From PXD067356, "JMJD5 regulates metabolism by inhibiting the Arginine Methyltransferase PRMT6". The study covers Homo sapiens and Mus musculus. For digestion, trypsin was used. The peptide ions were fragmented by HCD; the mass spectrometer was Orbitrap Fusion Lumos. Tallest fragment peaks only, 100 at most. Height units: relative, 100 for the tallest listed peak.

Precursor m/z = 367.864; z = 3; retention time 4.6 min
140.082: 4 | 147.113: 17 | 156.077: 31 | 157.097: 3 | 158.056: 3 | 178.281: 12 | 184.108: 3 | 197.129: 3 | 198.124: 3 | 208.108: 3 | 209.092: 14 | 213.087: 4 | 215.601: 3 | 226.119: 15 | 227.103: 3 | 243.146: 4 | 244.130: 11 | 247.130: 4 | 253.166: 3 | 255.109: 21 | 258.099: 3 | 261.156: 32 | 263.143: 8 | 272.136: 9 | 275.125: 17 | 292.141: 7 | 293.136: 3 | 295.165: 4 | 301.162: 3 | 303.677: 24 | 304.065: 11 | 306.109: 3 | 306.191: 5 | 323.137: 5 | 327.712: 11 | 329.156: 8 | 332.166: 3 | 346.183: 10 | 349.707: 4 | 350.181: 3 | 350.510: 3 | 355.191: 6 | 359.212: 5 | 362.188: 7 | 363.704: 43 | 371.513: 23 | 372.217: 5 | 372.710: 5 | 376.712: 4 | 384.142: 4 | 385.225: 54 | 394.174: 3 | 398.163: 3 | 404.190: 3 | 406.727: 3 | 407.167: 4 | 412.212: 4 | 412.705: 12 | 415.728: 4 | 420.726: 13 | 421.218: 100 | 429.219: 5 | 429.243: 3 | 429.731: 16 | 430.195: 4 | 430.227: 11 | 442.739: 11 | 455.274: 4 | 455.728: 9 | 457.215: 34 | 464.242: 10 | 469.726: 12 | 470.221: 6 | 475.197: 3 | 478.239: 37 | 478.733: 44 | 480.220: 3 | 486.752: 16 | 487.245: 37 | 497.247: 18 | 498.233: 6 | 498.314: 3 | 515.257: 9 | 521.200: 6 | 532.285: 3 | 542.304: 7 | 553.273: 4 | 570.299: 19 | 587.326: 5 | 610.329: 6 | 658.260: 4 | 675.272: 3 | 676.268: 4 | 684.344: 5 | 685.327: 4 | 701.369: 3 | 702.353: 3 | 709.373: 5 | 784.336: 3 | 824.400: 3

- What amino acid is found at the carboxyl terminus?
  Lysine, written K.

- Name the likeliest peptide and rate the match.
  {"DRGQIRDNK": 0.99}

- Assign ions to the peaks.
  y1 147.113; y2 261.156; y4 532.285; y7 2+ 415.728; b2 272.136; b3 329.156; b4 457.215; b5 570.299; b6 2+ 363.704; b7 2+ 421.218; b8 2+ 478.239; y2-H2O 243.146; y2-NH3 244.130; y4-NH3 515.257; y7-H2O 2+ 406.727; b2-NH3 255.109; b3-H2O 2+ 156.077; b5-NH3 553.273; b6-NH3 709.373; b6-NH3 2+ 355.191; b7-NH3 824.400; b7-H2O 2+ 412.212; b7-NH3 2+ 412.705; b8-NH3 2+ 469.726; a3 301.162; a4 429.219; a5 542.304; precursor-NH3 3+ 362.188; int RGQI 455.274

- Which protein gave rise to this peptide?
  NHL repeat-containing protein 2 (NHLRC2, Q8NBF2, Homo sapiens), residues 200 to 208.

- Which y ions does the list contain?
  y1, y2, y4 and y7.